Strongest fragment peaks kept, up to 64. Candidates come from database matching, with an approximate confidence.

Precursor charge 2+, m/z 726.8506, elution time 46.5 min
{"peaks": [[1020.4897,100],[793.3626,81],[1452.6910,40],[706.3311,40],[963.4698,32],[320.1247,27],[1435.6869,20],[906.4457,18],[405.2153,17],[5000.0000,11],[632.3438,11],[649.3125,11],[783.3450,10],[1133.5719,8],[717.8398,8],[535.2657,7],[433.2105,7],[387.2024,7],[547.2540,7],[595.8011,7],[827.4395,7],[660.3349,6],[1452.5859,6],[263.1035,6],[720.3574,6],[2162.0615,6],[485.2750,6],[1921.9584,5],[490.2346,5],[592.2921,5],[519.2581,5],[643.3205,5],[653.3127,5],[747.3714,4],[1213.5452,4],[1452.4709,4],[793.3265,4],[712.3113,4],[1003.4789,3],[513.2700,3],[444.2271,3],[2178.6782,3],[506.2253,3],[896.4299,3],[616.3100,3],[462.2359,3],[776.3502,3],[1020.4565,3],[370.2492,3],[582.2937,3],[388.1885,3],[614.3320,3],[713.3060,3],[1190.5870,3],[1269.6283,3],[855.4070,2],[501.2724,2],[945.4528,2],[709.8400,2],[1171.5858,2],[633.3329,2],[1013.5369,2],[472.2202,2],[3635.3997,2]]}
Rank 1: FDGIGGLSGGGC(cam)VTR
Confidence: 99%
Modified residues: carbamidomethylation on C12; Cleavages seen: 11 of 14; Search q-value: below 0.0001
Fragment matches: b2 = 263.1035; b3 = 320.1247; a4 = 405.2153; b4 = 433.2105; a5 = 462.2359; b5-H2O = 472.2202; b5 = 490.2346; a6 = 519.2581; y4 = 535.2657; b6 = 547.2540; y5 = 592.2921; y13++ = 595.8011; a7 = 632.3438; y6 = 649.3125; y14++ = 653.3127; b7 = 660.3349; y7 = 706.3311; parent-H2O++ = 717.8398; b8 = 747.3714; y8 = 793.3626; y9 = 906.4457; y10-H2O = 945.4528; y10 = 963.4698; y11 = 1020.4897; y12 = 1133.5719; y13 = 1190.5870; parent = 1452.6910

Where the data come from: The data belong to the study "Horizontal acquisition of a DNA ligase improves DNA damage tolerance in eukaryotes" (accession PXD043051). The sample derives from Adineta vaga. Sample conditions: material: whole animal soluble protein extract. Digestion protease: trypsin. Acquired on timsTOF Pro.